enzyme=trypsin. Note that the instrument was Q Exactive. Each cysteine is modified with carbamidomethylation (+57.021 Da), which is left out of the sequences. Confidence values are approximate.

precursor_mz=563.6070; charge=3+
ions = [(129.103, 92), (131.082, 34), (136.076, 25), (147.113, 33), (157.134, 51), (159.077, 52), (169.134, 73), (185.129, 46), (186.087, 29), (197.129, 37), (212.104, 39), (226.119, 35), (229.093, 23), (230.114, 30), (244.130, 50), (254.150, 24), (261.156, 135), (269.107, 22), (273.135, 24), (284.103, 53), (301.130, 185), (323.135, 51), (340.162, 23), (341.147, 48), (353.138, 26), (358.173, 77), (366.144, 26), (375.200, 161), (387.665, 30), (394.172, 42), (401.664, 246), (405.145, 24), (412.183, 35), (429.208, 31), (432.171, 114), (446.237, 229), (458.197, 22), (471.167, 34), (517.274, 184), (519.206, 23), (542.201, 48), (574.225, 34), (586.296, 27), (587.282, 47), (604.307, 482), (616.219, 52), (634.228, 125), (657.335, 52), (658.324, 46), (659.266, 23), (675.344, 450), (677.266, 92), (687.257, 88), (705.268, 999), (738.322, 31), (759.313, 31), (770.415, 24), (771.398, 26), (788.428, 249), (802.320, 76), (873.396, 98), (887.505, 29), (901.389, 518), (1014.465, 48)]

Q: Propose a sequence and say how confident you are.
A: YHMSDAPVLASAANNK
Probability: 99%
Alternatives: -

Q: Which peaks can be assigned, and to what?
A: 705.268 b6, 901.389 b8, 604.307 y6, 675.344 y7, 788.428 y8, 401.664 b7²⁺, 446.237 y4, 301.130 b2, 517.274 y5, 375.200 y3, 261.156 y2, 634.228 b5, 432.171 b3, 873.396 a8, 129.103 y1-H2O, 687.257 b6-H2O, 358.173 y3-NH3, 802.320 b7, 169.134 internal PV-CO, 616.219 b5-H2O, 159.077 internal AS, 657.335 y7-H2O, 157.134 internal LA-CO, 244.130 y2-NH3, 1014.465 b9, 587.282 y6-NH3, 185.129 internal LA, 212.104 internal ASA-H2O, 197.129 internal PV, 131.082 y2²⁺, 471.167 internal HMSD, 147.113 y1, 429.208 y4-NH3, 230.114 internal ASA, 186.087 internal AN, 887.505 y9, 586.296 y6-H2O, 771.398 y8-NH3, 353.138 b6²⁺, 136.076 imm. Y, 273.135 a2, 770.415 y8-H2O, 405.145 internal MSDA, 519.206 b4, 229.093 internal NN, 269.107 internal HM